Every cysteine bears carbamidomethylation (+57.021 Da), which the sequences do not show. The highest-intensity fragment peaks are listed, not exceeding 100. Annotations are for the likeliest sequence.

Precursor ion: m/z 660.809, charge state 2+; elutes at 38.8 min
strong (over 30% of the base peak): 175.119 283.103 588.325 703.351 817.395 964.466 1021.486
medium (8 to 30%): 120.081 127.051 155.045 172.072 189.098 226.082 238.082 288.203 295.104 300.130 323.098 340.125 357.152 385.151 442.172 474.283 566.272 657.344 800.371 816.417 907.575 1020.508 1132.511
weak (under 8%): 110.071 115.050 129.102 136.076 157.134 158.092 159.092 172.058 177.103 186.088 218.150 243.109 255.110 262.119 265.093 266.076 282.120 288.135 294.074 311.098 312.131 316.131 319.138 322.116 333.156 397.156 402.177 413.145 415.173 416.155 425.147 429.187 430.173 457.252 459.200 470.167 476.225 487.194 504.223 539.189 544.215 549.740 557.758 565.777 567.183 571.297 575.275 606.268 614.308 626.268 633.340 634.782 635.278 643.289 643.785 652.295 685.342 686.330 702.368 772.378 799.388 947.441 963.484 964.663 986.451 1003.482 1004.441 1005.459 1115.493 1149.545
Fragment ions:
175.119 → y1+ +R
288.203 → y2+ +L
474.283 → y3+ +W
588.325 → y4+ +N
703.351 → y5+ +N(deam)
817.395 → y6+ +N
964.466 → y7+ +F
1021.486 → y8+ +G
1149.545 → y9+ +Q
575.275 → y9++
172.072 → b2+ +GN
300.130 → b3+ +Q
357.152 → b4+ +G
504.223 → b5+ +F
158.092 → y1-NH3+
457.252 → y3-NH3+
571.297 → y4-NH3+
686.330 → y5-NH3+
800.371 → y6-NH3+
947.441 → y7-NH3+
1132.511 → y9-NH3+
155.045 → b2-NH3+
282.120 → b3-H2O+
283.103 → b3-NH3+
340.125 → b4-NH3+
487.194 → b5-NH3+
476.225 → a5+
652.295 → p-NH3++
186.088 → internal-QG
243.109 → internal-NQ
262.119 → internal-FN
319.138 → internal-GFN
333.156 → internal-QGF
416.155 → internal-N(deam)NW
120.081 → imm F
159.092 → imm W
Possible peptides: {"GNQGFNN(deam)NWLR": "high", "GNQGFN(deam)NNWLR": "very low"}
The site of the modification is ambiguous.
Elemental formula: C57H81N19O18; Calculated mass: 1319.6007 Da; Intensity explained: 66%; Bond coverage: 9 of 10; From protein: Cartilage acidic protein 1 (CRTAC1, Q9NQ79); Neutral mass: 1319.603 Da; Order not shown by the fragments: G1-N2

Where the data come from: The sample derives from Homo sapiens. The protease used was trypsin. Ions fragmented via HCD.